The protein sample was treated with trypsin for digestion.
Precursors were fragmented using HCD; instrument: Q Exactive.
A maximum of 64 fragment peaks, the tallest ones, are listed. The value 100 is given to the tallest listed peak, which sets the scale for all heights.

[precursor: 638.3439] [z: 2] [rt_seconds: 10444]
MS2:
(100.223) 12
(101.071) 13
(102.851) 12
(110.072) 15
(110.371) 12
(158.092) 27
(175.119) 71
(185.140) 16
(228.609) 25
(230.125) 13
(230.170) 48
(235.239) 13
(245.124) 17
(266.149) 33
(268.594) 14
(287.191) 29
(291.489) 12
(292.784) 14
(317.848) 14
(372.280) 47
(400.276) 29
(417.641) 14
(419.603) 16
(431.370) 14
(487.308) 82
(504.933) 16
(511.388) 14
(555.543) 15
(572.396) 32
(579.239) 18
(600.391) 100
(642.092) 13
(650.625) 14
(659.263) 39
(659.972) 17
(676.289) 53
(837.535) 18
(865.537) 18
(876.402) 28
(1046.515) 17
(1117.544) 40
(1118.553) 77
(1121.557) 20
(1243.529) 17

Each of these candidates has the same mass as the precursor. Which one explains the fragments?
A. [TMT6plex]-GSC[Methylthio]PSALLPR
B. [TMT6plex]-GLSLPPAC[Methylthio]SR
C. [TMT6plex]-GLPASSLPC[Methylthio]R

Select B ([TMT6plex]-GLSLPPAC[Methylthio]SR). A count of matched b and y ions gives 2 for A, 9 for B and 4 for C.

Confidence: 0.99
Ion assignments:
m/z 175.119: y1
m/z 579.239: y5
m/z 676.289: y6
m/z 876.402: y8
m/z 287.191: b1
m/z 400.276: b2
m/z 487.308: b3
m/z 600.391: b4
m/z 865.537: b7
m/z 158.092: y1-NH3
m/z 245.124: y2-NH3
m/z 659.263: y6-NH3
m/z 372.280: a2
m/z 572.396: a4
m/z 837.535: a7
m/z 266.149: int(PPA)
m/z 230.170: intact tag